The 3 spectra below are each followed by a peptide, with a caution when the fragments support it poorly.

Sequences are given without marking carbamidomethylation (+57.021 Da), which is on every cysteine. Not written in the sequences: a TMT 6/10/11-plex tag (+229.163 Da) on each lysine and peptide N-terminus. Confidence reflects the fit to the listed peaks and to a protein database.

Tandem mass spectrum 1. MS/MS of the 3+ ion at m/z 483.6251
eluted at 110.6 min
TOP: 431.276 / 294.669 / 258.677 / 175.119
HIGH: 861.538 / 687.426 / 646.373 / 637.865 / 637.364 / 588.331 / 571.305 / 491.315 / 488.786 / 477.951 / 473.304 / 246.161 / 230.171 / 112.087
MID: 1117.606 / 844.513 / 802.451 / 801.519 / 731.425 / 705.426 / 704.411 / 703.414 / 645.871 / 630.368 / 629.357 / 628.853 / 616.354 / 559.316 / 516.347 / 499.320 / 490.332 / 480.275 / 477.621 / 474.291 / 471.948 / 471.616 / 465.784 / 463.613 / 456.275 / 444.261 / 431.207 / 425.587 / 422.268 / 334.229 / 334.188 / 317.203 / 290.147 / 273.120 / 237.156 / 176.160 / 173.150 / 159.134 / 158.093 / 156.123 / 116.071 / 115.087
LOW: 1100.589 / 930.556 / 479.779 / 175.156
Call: SRN(+0.98)LTKDR
Estimated confidence: secure
Runners-up: none
Elemental formula: C55[13C]8H111N17[15N]2O19
Interpreted peaks: {"112.087": "imm. R-NH3", "158.093": "y1-NH3", "175.119": "y1", "230.171": "whole tag", "237.156": "b2^2+", "273.120": "y2-NH3", "290.147": "y2", "294.669": "b3^2+", "317.203": "b1", "422.268": "y5-H2O^2+", "431.276": "y5^2+", "456.275": "b2-NH3", "473.304": "b2", "477.621": "p-H2O^3+", "477.951": "p-NH3^3+", "479.779": "y6-H2O^2+", "480.275": "y6-NH3^2+", "488.786": "y6^2+", "571.305": "b3-NH3", "588.331": "b3", "687.426": "int. N(+0.98)LTK", "731.425": "y4-NH3", "844.513": "y5-NH3", "861.538": "y5"}

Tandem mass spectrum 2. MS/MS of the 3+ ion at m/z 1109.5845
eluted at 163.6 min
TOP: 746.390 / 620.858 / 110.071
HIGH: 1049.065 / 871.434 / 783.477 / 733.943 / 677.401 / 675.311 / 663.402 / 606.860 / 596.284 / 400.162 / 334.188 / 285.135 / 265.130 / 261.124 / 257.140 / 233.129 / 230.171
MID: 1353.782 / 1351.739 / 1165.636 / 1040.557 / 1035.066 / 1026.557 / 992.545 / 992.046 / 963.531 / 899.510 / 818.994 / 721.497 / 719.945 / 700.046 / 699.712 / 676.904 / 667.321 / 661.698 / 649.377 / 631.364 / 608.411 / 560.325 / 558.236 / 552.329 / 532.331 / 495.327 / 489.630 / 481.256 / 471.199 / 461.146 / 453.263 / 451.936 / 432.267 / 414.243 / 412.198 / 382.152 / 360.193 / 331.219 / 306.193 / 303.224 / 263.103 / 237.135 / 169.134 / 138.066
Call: TTQAN(+0.98)KHIIVACEGNPYVPVHFDASV
Estimated confidence: secure
Runners-up: none
Elemental formula: C143[13C]8H234N36[15N]2O44S
Interpreted peaks: {"110.071": "imm. H", "230.171": "whole tag", "233.129": "int. PY-CO", "237.135": "int. VH", "257.140": "int. HF-CO", "261.124": "int. PY", "263.103": "int. FD", "285.135": "int. HF", "303.224": "a1", "331.219": "b1", "334.188": "int. PVH", "360.193": "int. PYV", "400.162": "int. HFD", "432.267": "b2", "461.146": "int. CEGN", "471.199": "int. HFDA", "481.256": "int. PVHF", "495.327": "int. KH", "532.331": "a3", "552.329": "b6^2+", "560.325": "b3", "596.284": "int. PVHFD", "608.411": "int. KHI", "620.858": "b7^2+", "631.364": "b4", "667.321": "int. PVHFDA", "675.311": "y6", "677.401": "b8^2+", "721.497": "int. KHII", "733.943": "b9^2+", "746.390": "b5", "783.477": "b10^2+", "818.994": "b11^2+", "871.434": "y8", "963.531": "b13^2+", "992.046": "b14^2+", "992.545": "b14^2+ isotope", "1040.557": "b15-NH3^2+", "1049.065": "b15^2+", "1353.782": "b8"}

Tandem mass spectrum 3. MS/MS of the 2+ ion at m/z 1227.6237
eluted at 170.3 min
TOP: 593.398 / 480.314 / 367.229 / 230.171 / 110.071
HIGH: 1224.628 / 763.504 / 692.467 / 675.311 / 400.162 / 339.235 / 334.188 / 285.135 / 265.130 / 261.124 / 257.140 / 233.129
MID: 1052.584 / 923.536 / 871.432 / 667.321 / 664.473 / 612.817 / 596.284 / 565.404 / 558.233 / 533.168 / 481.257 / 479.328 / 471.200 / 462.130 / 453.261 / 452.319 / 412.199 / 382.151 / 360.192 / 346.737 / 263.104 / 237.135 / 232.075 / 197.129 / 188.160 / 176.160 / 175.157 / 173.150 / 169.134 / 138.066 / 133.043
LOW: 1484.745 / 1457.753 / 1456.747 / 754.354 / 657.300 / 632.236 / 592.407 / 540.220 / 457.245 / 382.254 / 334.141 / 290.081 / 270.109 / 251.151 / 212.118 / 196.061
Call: HIIVACEGN(+0.98)PYVPVHFDASV
Estimated confidence: favoured
Runners-up: none
Interpreted peaks: {"110.071": "imm. H", "133.043": "imm. C(cam)", "169.134": "int. VP-CO", "197.129": "int. VP", "230.171": "whole tag", "232.075": "int. AC", "233.129": "int. PY-CO", "237.135": "int. VH", "257.140": "int. HF-CO", "261.124": "int. PY", "263.104": "int. FD", "270.109": "int. GN(+0.98)P", "285.135": "int. HF", "290.081": "int. CE", "334.141": "int. FDA", "334.188": "int. PVH", "339.235": "a1", "360.192": "int. PYV", "367.229": "b1", "400.162": "int. HFD", "452.319": "a2", "457.245": "int. PYVP", "462.130": "int. CEGN(+0.98)", "471.200": "int. HFDA", "480.314": "b2", "481.257": "int. PVHF", "565.404": "a3", "593.398": "b3", "596.284": "int. PVHFD", "657.300": "y6-H2O", "664.473": "a4", "667.321": "int. PVHFDA", "675.311": "y6", "692.467": "b4", "763.504": "b5", "871.432": "y8", "923.536": "b6", "1052.584": "b7", "1224.628": "b9", "1456.747": "a11", "1457.753": "a11 isotope", "1484.745": "b11"}

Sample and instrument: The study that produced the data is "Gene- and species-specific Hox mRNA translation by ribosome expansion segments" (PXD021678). Species sampled: Mus musculus. The study asks how a stem-loop in the 5' UTR of mouse Hoxa9 mRNA recruits ribosomes through rRNA expansion segment ES9S. RNA-protein complexes were pulled down with 4xS1m-aptamer fusion RNAs (Hoxa9 elements P3 and P4 in C3H/10T1/2 cell lysate; Hoxa9 IRES180 and an unrelated viral IRES in E11.5 embryo lysate) against an aptamer-only control, and quantified by TMT 6plex. The digesting enzyme was trypsin. The mass spectrometer used was LTQ Orbitrap Elite, with HCD as the fragmentation method.